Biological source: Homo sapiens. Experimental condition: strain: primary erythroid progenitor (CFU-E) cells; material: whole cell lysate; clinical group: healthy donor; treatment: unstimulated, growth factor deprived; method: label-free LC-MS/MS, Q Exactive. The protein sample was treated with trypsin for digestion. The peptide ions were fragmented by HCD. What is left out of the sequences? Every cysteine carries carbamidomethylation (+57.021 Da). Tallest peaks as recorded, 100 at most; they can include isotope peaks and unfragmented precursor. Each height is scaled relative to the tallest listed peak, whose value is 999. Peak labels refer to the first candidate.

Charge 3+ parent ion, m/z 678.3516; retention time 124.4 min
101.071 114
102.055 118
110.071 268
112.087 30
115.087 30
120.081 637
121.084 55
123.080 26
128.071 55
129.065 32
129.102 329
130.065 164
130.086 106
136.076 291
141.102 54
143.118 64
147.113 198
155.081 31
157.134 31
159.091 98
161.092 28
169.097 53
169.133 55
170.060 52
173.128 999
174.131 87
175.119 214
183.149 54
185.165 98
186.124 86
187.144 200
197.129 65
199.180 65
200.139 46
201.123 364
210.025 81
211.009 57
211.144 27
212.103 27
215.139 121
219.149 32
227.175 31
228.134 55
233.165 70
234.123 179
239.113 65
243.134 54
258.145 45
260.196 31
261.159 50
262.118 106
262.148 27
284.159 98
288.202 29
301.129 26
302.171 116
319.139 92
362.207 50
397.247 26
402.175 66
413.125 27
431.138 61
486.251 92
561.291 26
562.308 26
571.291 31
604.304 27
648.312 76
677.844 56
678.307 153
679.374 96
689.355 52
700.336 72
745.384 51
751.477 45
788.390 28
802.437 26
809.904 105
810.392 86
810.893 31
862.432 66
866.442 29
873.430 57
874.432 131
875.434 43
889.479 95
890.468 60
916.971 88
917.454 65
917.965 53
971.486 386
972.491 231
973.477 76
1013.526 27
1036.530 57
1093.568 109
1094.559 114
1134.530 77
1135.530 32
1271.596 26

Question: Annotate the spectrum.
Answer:
147.113  y1
874.432  y7
971.486  y8
486.251  y8(2+)
1271.596  y10
809.904  y13(2+)
866.442  y14(2+)
916.971  y15(2+)
201.123  b2
302.171  b3
129.102  y1-H2O
130.086  y1-NH3
258.145  y2-H2O
284.159  b3-H2O
397.247  b4-H2O
173.128  a2
169.133  internal-PV-CO
187.144  internal-LT-CO
197.129  internal-PV
215.139  internal-LT
233.165  internal-LF-CO
239.113  internal-TH
243.134  internal-EL
261.159  internal-LF
301.129  internal-HY
362.207  internal-TLF
402.175  internal-THY
102.055  imm. E
110.071  imm. H
120.081  imm. F
136.076  imm. Y
121.084  imm. F isotope
174.131  a2 isotope
875.434  y7 isotope
972.491  y8 isotope

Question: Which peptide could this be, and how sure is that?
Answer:
* SLTLFVTHYPPVCELEK: very strong, 99%

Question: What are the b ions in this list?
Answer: b2 and b3.

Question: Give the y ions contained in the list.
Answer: y1, y7, y8, y10, y13, y14 and y15.

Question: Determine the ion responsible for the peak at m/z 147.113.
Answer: You are looking at y1 at m/z 147.113, which corresponds to the last residue (K), charge 1+.